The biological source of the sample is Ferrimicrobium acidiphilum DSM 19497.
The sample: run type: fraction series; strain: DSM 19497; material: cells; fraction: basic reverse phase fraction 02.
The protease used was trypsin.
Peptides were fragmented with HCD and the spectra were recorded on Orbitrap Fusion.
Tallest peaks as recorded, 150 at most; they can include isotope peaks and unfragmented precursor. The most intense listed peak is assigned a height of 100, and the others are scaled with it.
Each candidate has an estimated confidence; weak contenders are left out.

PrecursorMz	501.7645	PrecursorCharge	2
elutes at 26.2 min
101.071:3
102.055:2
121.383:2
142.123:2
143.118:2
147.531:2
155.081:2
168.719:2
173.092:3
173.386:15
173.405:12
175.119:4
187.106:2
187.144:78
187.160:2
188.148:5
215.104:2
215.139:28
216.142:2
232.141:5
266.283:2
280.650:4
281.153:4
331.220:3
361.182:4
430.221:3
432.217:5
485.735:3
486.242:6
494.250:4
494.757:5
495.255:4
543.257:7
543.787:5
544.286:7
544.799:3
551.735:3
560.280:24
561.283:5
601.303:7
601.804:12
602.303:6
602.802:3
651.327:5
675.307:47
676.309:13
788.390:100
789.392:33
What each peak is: y1 +R (175.119), y2 +G (232.141), y3 +E (361.182), y4 +A (432.217), y5 +Q (560.280), y6 +D (675.307), y7 +I (788.390), b2 +TI (215.139), y5-NH3 (543.257), a2 (187.144), Q immonium (101.071), E immonium (102.055), a2 13C (188.148), b2 13C (216.142), y5 13C (561.283), y6 13C (676.309), y7 13C (789.392)
Shortlist:
1) TIIDQAEGR: 0.99
Modified residues: none
Molecular formula: C41H71N13O16
Mass error: +0.3 ppm
Intensity explained: 73%
Bonds covered: 7 of 8
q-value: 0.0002
Protein: Heme-binding protein A (hbpA, A0A0D8FTQ9)
Residues: 414-422
Taxon: Ferrimicrobium acidiphilum
Peptide ends: one end was not made by the enzyme